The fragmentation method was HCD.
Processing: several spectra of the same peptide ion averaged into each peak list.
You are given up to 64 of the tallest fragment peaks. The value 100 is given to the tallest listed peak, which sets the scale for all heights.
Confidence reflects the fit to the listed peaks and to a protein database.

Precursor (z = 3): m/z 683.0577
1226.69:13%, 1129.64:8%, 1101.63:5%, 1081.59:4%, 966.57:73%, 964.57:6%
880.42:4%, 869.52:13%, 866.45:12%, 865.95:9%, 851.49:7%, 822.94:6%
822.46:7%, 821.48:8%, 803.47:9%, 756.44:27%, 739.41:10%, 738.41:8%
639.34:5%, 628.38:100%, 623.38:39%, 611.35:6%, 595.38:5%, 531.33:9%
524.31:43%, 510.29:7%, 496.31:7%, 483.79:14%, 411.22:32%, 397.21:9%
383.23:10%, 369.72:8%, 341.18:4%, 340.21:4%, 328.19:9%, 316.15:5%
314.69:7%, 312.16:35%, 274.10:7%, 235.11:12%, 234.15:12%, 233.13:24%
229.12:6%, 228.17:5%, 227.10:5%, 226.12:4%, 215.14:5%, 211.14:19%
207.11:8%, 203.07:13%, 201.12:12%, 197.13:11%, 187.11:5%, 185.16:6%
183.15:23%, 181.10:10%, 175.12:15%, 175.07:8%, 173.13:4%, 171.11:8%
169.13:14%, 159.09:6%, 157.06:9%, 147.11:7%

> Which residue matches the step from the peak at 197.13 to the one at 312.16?
Subtraction gives 115.03, which matches the residue mass of aspartate (D) (115.03).

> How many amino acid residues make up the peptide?
19 residues.

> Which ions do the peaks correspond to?
175.12 y1 | 531.33 y5 | 628.38 y6 | 314.69 y6++ | 756.44 y7 | 869.52 y8 | 966.57 y9 | 483.79 y9++ | 1129.64 y10 | 1226.69 y11 | 197.13 b2 | 312.16 b3 | 411.22 b4 | 524.31 b5 | 623.38 b6 | 821.48 b8 | 1081.59 b10 | 611.35 y6-NH3 | 739.41 y7-NH3 | 369.72 y7-H2O++ | 803.47 b8-H2O | 169.13 a2 | 383.23 a4 | 496.31 a5 | 595.38 a6 | 183.15 int PL-CO | 187.11 int SV | 211.14 int PL | 226.12 int QP | 328.19 int DVL | 341.18 int PGSV

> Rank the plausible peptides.
1. PVDVLVPTPYPLQPGSVIR	high

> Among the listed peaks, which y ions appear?
y1, y5, y6, y7, y8, y9, y10 and y11.